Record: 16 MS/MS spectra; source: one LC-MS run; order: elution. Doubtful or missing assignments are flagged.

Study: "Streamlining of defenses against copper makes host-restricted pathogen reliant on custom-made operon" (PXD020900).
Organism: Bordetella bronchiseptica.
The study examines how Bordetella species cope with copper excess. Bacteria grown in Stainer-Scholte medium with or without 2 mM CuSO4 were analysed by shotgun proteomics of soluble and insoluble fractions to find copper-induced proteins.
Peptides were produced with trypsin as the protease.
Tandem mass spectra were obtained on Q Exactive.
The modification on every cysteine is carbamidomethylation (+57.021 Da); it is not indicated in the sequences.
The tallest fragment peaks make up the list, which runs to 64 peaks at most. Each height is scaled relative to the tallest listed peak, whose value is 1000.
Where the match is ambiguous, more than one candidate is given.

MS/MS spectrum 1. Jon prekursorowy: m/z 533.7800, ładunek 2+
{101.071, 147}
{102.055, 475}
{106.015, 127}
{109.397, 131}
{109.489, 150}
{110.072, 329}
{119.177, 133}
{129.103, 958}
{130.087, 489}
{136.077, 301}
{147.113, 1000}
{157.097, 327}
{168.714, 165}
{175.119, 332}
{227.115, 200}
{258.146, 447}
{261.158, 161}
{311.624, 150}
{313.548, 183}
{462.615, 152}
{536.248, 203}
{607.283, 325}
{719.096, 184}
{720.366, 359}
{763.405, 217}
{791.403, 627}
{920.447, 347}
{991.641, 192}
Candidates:
- SRYEALAEK	99%
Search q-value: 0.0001
Explained peaks:
102.055 → E immonium
129.103 → y1-H2O+
130.087 → y1-NH3+
136.077 → Y immonium
147.113 → y1+
227.115 → b2-NH3+
258.146 → y2-H2O+
536.248 → b4+
607.283 → b5+
720.366 → b6+
763.405 → a7+
791.403 → b7+
920.447 → b8+

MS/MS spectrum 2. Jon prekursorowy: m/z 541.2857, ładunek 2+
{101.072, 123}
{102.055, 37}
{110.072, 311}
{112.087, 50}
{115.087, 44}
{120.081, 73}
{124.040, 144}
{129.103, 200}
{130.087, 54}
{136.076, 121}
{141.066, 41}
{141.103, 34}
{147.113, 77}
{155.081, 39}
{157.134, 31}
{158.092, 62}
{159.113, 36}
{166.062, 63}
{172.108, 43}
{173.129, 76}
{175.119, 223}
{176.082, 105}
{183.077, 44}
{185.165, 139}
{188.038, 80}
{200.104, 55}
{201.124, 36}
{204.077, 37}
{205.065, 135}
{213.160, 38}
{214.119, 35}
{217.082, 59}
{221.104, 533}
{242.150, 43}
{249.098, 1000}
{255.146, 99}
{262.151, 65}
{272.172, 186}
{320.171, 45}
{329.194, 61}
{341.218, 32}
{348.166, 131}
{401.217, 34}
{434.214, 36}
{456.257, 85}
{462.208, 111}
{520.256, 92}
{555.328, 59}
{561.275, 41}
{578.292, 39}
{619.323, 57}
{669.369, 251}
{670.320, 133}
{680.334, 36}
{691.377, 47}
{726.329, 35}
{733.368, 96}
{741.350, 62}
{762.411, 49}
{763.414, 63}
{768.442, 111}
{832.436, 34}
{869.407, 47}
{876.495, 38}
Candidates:
- VIQAPGDEPR	99%
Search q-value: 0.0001
Explained peaks:
101.072 → Q immonium
102.055 → E immonium
112.087 → R-NH3 immonium
158.092 → y1-NH3+
175.119 → y1+
185.165 → a2+
213.160 → b2+
255.146 → y2-NH3+
272.172 → y2+
341.218 → b3+
401.217 → y3+
670.320 → y6+
741.350 → y7+
869.407 → y8+

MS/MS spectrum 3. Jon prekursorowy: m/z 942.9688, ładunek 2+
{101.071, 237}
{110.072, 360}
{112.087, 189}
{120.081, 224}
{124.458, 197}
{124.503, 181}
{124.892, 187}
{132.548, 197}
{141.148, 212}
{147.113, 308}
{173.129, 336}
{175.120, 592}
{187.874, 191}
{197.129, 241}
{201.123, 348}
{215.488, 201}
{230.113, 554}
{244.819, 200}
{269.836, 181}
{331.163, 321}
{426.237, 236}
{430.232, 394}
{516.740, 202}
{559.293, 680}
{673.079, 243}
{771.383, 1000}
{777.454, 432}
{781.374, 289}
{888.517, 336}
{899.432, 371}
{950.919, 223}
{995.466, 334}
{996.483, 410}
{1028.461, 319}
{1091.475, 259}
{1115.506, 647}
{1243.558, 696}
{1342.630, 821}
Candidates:
- VTTQIVQSEQPDGAQQR	90%
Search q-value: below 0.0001
Explained peaks:
101.071 → Q immonium
112.087 → R-NH3 immonium
173.129 → a2+
175.120 → y1+
201.123 → b2+
230.113 → internal-TQ
331.163 → internal-TTQ
430.232 → b4+
559.293 → y5+
771.383 → y7+
899.432 → y8+
1028.461 → y9+
1115.506 → y10+
1243.558 → y11+
1342.630 → y12+

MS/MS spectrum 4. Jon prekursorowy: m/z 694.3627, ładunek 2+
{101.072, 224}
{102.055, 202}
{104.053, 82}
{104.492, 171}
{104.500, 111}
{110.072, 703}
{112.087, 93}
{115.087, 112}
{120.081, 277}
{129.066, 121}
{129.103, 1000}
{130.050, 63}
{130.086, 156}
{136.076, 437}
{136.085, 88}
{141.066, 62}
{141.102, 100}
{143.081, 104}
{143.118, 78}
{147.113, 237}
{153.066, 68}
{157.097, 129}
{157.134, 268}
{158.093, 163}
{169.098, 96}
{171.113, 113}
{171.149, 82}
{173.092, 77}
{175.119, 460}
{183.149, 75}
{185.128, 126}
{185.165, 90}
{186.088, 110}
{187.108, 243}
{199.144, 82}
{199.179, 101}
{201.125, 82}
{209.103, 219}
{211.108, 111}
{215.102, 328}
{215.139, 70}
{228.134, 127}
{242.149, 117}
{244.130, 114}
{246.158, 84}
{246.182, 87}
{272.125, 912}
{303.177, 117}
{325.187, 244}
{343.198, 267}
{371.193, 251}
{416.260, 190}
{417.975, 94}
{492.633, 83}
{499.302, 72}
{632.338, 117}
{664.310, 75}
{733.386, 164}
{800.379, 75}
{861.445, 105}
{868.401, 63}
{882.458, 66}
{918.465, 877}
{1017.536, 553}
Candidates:
- VDGVVGQTSEIGAR	99%
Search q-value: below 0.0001
Explained peaks:
101.072 → Q immonium
102.055 → E immonium
112.087 → R-NH3 immonium
158.093 → y1-NH3+
175.119 → y1+
187.108 → a2+
215.102 → b2+
242.149 → internal-IGA
244.130 → a3+
246.158 → y2+
272.125 → b3+
303.177 → y3+
343.198 → a4+
371.193 → b4+
416.260 → y4+
632.338 → y6+
733.386 → y7+
861.445 → y8+
918.465 → y9+
1017.536 → y10+

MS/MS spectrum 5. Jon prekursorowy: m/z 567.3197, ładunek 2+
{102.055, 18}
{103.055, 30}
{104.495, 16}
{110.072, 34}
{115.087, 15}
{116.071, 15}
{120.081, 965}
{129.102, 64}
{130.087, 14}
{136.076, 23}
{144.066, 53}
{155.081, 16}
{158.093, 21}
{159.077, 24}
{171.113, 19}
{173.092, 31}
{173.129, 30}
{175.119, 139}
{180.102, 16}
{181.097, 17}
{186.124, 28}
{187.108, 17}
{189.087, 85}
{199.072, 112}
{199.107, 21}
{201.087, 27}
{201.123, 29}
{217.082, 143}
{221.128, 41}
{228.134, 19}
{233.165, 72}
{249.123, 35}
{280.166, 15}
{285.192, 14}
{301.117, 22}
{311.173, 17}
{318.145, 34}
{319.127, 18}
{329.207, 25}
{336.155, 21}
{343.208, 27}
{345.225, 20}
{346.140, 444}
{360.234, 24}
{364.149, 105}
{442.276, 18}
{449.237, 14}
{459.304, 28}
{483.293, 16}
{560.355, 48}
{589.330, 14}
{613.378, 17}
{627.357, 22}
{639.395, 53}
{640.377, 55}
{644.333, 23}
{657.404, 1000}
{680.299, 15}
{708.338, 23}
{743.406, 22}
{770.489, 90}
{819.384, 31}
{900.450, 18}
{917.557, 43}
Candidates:
- DTFIPTVGKR	99%
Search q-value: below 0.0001
Explained peaks:
120.081 → F immonium
158.093 → y1-NH3+
171.113 → internal-PT-CO
173.129 → internal-TV-CO
175.119 → y1+
181.097 → internal-PT-H2O
186.124 → internal-GK
189.087 → a2+
199.072 → b2-H2O+
199.107 → internal-PT
201.123 → internal-TV
217.082 → b2+
221.128 → internal-TF-CO
249.123 → internal-TF
285.192 → internal-VGK
329.207 → y6++
336.155 → a3+
343.208 → y3-NH3+
346.140 → b3-H2O+
360.234 → y3+
364.149 → b3+
442.276 → y4-NH3+
459.304 → y4+
483.293 → internal-PTVGK
560.355 → y5+
639.395 → y6-H2O+
640.377 → y6-NH3+
657.404 → y6+
770.489 → y7+
917.557 → y8+

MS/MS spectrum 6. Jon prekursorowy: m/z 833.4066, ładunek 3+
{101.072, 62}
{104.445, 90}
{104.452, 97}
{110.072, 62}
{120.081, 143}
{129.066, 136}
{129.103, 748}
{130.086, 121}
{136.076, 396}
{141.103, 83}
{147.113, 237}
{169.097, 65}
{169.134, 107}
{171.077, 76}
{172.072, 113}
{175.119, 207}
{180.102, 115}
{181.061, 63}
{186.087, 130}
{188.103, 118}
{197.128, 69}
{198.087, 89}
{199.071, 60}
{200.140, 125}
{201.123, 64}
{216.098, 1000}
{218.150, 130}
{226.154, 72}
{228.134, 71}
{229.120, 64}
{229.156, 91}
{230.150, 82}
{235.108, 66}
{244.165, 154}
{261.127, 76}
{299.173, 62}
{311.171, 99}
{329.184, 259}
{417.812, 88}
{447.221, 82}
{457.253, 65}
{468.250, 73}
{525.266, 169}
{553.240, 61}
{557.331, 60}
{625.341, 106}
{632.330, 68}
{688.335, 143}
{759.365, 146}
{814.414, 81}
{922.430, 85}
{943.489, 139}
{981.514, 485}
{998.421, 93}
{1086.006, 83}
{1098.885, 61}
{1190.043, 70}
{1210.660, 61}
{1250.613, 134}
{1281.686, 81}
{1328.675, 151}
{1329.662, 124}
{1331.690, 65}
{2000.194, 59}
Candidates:
- [Acetyl]-M[Oxidation]LNWEEENIATKPATSPAPAGGR	90%
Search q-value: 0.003
Explained peaks:
175.119 → y1+
457.253 → y5+
625.341 → y7+
759.365 → b12++
981.514 → y11+
1210.660 → y13+
1281.686 → y14+

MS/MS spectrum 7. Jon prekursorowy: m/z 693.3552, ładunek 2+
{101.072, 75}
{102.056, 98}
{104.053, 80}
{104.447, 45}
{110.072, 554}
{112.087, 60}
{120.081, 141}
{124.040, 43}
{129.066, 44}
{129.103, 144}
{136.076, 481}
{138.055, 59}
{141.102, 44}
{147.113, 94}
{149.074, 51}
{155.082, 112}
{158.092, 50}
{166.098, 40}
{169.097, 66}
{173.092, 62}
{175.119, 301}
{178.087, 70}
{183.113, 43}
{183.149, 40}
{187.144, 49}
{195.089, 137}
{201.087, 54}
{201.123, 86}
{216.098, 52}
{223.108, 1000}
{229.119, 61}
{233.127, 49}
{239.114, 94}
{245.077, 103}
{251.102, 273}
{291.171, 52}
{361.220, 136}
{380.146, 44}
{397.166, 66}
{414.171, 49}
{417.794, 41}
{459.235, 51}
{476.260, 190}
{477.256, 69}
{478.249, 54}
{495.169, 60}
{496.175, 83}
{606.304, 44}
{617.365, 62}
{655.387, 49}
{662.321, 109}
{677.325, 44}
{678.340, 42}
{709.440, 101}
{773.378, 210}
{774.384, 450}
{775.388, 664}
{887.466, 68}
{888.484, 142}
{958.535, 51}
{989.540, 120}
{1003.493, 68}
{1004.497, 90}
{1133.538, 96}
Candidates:
- MQHTLLGEPGFR	90%
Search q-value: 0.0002
Explained peaks:
101.072 → Q immonium
102.056 → E immonium
104.053 → M immonium
110.072 → H immonium
112.087 → R-NH3 immonium
120.081 → F immonium
158.092 → y1-NH3+
175.119 → y1+
380.146 → b3-NH3+
397.166 → b3+
459.235 → y4-NH3+
476.260 → y4+
606.304 → b11++
662.321 → y6+
888.484 → y8+
989.540 → y9+

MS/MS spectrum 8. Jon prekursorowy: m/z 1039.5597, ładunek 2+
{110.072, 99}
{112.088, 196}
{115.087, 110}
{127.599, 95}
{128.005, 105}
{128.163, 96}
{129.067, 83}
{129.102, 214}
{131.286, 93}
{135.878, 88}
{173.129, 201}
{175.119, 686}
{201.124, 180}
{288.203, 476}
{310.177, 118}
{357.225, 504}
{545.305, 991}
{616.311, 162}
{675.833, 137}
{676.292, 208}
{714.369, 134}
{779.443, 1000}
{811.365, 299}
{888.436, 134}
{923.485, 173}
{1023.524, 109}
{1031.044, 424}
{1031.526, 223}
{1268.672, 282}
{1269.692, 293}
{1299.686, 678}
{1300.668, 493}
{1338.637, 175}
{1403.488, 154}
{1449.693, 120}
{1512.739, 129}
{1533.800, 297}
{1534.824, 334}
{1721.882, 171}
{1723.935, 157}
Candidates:
- SLRPLPDKFHGVADQELR	90%
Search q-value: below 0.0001
Explained peaks:
110.072 → H immonium
112.088 → R-NH3 immonium
173.129 → a2+
175.119 → y1+
201.124 → b2+
288.203 → y2+
357.225 → b3+
545.305 → y4+
779.443 → b7+
1031.044 → p-NH3++
1299.686 → y11+

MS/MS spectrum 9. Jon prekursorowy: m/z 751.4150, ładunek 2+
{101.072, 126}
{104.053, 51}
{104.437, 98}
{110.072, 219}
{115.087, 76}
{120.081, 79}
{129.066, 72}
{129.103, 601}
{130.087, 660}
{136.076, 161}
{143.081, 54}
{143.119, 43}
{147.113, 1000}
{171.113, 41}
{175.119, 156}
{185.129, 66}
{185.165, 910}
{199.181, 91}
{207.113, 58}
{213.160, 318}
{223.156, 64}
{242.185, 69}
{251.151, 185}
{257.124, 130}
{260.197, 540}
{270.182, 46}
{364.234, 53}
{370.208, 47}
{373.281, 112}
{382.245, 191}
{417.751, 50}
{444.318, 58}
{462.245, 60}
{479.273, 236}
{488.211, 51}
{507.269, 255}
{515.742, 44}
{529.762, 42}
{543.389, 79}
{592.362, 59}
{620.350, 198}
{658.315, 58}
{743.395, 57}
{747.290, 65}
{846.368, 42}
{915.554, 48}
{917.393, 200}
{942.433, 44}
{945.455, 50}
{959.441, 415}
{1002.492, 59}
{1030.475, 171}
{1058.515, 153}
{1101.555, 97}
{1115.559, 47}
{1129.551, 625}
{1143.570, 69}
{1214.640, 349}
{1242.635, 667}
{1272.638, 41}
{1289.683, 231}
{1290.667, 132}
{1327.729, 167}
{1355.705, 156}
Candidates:
- VIGSDDRTDVALIK	99%
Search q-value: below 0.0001
Explained peaks:
129.103 → y1-H2O+
130.087 → y1-NH3+
143.119 → internal-IG-CO
147.113 → y1+
171.113 → internal-IG
185.129 → internal-AL
185.165 → a2+
213.160 → b2+
242.185 → a3+
260.197 → y2+
270.182 → b3+
373.281 → y3+
444.318 → y4+
488.211 → internal-DDRT
529.762 → b10++
543.389 → y5+
915.554 → y8+
959.441 → b9+
1058.515 → b10+
1101.555 → a11+
1129.551 → b11+
1214.640 → y11-H2O+
1242.635 → b12+
1272.638 → y12-NH3+
1289.683 → y12+
1327.729 → a13+
1355.705 → b13+

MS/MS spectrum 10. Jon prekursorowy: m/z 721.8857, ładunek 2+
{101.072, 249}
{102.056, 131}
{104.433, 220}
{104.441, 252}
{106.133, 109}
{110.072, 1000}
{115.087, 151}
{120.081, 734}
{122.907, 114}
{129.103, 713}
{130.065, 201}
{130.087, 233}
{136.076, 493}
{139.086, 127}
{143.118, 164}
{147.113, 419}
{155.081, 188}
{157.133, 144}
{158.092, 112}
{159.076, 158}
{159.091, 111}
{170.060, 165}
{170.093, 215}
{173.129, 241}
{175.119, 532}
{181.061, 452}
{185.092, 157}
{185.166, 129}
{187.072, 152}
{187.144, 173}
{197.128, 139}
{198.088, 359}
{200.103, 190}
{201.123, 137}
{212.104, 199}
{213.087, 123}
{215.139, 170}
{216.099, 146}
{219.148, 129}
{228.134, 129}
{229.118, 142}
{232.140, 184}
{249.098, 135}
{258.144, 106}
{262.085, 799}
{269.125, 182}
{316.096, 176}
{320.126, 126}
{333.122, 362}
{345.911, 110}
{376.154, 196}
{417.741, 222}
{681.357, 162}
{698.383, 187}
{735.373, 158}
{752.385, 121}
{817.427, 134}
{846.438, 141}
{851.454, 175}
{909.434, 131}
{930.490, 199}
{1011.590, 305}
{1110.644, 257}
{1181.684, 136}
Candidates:
- NM[Oxidation]AVSLITHEAIK	50%
- NM[Oxidation]AVSLLTHEAIK	50%
Explained peaks for the first candidate:
102.056 → E immonium
110.072 → H immonium
129.103 → y1-H2O+
130.087 → y1-NH3+
147.113 → y1+
198.088 → b2-CH4SO+
258.144 → internal-AVS
262.085 → b2+
269.125 → b3-CH4SO+
316.096 → b3-NH3+
333.122 → b3+
681.357 → y6-NH3+
698.383 → y6+
846.438 → b8+
1011.590 → y9+
1110.644 → y10+
1181.684 → y11+

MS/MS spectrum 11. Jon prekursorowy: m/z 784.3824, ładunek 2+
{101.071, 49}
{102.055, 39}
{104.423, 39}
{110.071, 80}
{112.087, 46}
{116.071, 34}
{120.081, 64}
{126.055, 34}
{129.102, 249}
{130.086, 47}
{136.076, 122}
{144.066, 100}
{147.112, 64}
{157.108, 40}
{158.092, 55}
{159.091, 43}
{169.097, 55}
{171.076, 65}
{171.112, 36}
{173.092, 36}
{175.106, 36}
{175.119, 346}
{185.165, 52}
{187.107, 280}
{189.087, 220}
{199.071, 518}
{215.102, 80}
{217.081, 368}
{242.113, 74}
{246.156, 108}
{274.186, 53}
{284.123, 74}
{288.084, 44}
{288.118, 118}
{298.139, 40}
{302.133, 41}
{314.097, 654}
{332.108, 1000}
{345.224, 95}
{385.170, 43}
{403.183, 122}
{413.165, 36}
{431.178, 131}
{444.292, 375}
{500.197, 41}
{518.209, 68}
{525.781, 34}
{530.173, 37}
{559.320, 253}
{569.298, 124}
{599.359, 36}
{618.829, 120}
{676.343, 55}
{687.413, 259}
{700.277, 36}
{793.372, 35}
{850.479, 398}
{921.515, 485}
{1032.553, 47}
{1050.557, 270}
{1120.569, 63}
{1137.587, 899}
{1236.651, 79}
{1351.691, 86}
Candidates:
- DTDVSEAYKDVVAR	99%
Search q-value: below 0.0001
Explained peaks:
102.055 → E immonium
112.087 → R-NH3 immonium
136.076 → Y immonium
157.108 → y1-H2O+
158.092 → y1-NH3+
169.097 → internal-VS-H2O
171.112 → internal-VA
175.119 → y1+
187.107 → internal-VS
189.087 → a2+
199.071 → b2-H2O+
215.102 → internal-DV
217.081 → b2+
246.156 → y2+
284.123 → internal-DVS-H2O
288.118 → internal-SEA
302.133 → internal-DVS
314.097 → b3-H2O+
332.108 → b3+
345.224 → y3+
403.183 → a4+
413.165 → b4-H2O+
431.178 → b4+
444.292 → y4+
500.197 → b5-H2O+
518.209 → b5+
525.781 → y9++
559.320 → y5+
569.298 → y10++
618.829 → y11++
676.343 → y12++
687.413 → y6+
700.277 → b7-H2O+
850.479 → y7+
921.515 → y8+
1032.553 → y9-H2O+
1050.557 → y9+
1120.569 → y10-NH3+
1137.587 → y10+
1236.651 → y11+
1351.691 → y12+

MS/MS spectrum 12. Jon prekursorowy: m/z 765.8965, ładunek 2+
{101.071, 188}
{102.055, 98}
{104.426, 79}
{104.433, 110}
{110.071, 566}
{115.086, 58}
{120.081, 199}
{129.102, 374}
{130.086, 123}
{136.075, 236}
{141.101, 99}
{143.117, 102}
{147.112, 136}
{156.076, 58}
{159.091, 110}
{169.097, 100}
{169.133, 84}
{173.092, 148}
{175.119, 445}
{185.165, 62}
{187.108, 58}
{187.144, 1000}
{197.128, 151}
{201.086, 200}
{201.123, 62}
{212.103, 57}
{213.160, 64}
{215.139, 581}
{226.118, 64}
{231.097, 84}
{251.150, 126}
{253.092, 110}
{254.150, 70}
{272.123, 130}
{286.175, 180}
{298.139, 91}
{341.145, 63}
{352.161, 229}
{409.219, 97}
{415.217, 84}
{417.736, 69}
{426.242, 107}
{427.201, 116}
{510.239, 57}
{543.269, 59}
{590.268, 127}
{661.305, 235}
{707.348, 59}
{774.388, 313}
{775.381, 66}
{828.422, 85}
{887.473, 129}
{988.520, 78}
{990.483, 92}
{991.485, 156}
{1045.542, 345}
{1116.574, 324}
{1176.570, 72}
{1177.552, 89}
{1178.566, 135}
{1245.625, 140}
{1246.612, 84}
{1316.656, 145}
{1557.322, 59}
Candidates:
- TLAEAGTILAYHDR	99%
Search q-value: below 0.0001
Explained peaks:
102.055 → E immonium
110.071 → H immonium
136.075 → Y immonium
173.092 → internal-AE-CO
175.119 → y1+
187.144 → a2+
197.128 → b2-H2O+
201.086 → internal-AE
215.139 → b2+
253.092 → internal-HD
272.123 → internal-AEA
286.175 → b3+
415.217 → b4+
427.201 → y3+
590.268 → y4+
661.305 → y5+
774.388 → y6+
887.473 → y7+
988.520 → y8+
1045.542 → y9+
1116.574 → y10+
1245.625 → y11+
1316.656 → y12+

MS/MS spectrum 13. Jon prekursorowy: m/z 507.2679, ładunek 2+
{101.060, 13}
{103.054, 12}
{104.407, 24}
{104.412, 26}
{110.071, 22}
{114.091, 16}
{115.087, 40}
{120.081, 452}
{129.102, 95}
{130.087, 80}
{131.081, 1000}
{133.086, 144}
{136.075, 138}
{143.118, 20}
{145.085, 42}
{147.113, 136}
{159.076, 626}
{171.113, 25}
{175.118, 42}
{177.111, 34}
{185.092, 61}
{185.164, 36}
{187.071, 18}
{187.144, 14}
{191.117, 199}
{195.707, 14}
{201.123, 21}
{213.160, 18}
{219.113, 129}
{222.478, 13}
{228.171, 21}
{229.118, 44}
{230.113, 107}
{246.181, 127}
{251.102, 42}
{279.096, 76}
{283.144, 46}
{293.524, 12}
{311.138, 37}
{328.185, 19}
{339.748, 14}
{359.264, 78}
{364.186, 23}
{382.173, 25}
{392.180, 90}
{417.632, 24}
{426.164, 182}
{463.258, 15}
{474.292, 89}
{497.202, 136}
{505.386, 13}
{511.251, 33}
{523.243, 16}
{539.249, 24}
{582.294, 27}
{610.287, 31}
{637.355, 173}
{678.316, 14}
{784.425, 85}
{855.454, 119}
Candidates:
- SAAFYDIVK	99%
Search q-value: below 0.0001
Explained peaks:
120.081 → F immonium
129.102 → y1-H2O+
130.087 → y1-NH3+
131.081 → a2+
136.075 → Y immonium
147.113 → y1+
159.076 → b2+
185.164 → internal-IV-CO
191.117 → internal-AF-CO
201.123 → internal-DI-CO
213.160 → internal-IV
219.113 → internal-AF
228.171 → y2-H2O+
229.118 → internal-DI
230.113 → b3+
246.181 → y2+
251.102 → internal-YD-CO
279.096 → internal-YD
283.144 → internal-FY-CO
311.138 → internal-FY
328.185 → internal-DIV
359.264 → y3+
382.173 → internal-AFY
392.180 → internal-YDI
426.164 → internal-FYD
474.292 → y4+
497.202 → internal-AFYD
539.249 → internal-FYDI
637.355 → y5+
784.425 → y6+
855.454 → y7+

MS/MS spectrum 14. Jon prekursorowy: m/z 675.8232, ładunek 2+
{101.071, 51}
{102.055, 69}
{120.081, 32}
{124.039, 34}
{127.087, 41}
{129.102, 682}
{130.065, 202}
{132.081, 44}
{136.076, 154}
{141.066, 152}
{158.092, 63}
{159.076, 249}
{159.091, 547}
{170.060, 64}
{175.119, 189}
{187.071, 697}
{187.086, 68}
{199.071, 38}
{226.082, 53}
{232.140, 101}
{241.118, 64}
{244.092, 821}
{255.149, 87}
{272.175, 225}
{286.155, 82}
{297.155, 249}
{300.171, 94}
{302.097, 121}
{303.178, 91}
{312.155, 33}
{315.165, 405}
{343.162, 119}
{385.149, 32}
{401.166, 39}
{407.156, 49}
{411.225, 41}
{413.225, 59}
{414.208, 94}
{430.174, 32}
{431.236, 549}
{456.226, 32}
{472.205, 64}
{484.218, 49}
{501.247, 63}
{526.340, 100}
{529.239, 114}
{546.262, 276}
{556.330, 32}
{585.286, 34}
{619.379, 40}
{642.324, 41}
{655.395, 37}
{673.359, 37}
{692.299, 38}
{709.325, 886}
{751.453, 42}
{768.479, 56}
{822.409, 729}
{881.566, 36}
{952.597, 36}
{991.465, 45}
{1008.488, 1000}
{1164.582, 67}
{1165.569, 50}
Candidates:
- GEGVWLYDQAGR	99%
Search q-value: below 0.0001
Explained peaks:
101.071 → Q immonium
102.055 → E immonium
136.076 → Y immonium
158.092 → y1-NH3+
159.076 → a2+
159.091 → W immonium
175.119 → y1+
187.071 → b2+
226.082 → b3-H2O+
232.140 → y2+
244.092 → b3+
272.175 → internal-WL-CO
286.155 → internal-VW
300.171 → internal-WL
303.178 → y3+
315.165 → a4+
343.162 → b4+
407.156 → internal-YDQ
413.225 → y4-H2O+
414.208 → y4-NH3+
431.236 → y4+
501.247 → a5+
529.239 → b5+
546.262 → y5+
642.324 → b6+
692.299 → y6-NH3+
709.325 → y6+
822.409 → y7+
991.465 → y8-NH3+
1008.488 → y8+
1164.582 → y10+

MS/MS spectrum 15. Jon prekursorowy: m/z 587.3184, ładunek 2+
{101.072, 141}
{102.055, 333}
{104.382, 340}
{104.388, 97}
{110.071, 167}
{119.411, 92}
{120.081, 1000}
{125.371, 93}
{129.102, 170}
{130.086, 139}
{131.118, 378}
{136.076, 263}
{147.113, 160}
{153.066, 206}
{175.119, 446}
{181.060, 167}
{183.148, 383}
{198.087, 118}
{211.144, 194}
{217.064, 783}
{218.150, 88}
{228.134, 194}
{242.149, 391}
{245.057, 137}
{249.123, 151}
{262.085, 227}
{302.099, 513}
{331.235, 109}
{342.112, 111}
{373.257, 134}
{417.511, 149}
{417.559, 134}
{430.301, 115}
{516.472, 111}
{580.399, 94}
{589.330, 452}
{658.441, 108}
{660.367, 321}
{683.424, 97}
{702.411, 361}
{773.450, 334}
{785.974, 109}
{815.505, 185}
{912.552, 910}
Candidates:
- M[Oxidation]NPLLSVVER	99%
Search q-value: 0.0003
Explained peaks:
102.055 → E immonium
175.119 → y1+
198.087 → b2-CH4SO+
245.057 → b2-NH3+
262.085 → b2+
342.112 → b3-NH3+
589.330 → y5+
702.411 → y6+
815.505 → y7+
912.552 → y8+

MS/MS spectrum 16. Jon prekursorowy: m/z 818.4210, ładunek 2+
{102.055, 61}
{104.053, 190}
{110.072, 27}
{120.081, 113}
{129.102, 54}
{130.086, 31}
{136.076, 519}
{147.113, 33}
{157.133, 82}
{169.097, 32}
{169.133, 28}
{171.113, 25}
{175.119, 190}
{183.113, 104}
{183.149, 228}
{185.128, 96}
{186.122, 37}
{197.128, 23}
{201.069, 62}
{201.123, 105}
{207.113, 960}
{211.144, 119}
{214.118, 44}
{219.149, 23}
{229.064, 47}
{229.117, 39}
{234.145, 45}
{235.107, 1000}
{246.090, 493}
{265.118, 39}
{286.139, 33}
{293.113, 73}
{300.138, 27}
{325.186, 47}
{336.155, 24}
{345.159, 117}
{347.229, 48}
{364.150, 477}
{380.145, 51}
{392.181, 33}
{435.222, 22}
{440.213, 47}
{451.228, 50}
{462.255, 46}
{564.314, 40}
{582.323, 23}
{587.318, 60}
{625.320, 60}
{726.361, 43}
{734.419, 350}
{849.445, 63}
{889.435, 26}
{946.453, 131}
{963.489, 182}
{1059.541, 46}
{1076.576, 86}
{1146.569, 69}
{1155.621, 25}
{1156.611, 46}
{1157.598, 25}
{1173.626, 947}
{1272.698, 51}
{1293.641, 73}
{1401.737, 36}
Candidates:
- AYEVPLNDGLLFER	99%
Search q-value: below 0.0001
Explained peaks:
102.055 → E immonium
120.081 → F immonium
136.076 → Y immonium
169.133 → internal-VP-CO
171.113 → internal-GL
175.119 → y1+
183.149 → internal-PL-CO
197.128 → internal-VP
201.123 → internal-EV-CO
207.113 → a2+
211.144 → internal-PL
229.117 → internal-EV
235.107 → b2+
265.118 → internal-YE-CO
286.139 → internal-DGL
293.113 → internal-YE
325.186 → internal-PLN
336.155 → a3+
364.150 → b3+
392.181 → internal-YEV
440.213 → internal-PLND
451.228 → y3+
564.314 → y4+
587.318 → y10++
734.419 → y6+
849.445 → y7+
963.489 → y8+
1059.541 → y9-NH3+
1076.576 → y9+
1155.621 → y10-H2O+
1173.626 → y10+
1272.698 → y11+
1401.737 → y12+
Probable co-eluting peptide: MNVFSLGYTYDLSK, charge 2, m/z 819.40; its peaks: y1+ 147.113, y2+ 234.145, b2+ 246.090, b3+ 345.159, y3+ 347.229, y4+ 462.255, y5+ 625.320, y6+ 726.361, y7+ 889.435, y8+ 946.453, y10+ 1146.569, y11+ 1293.641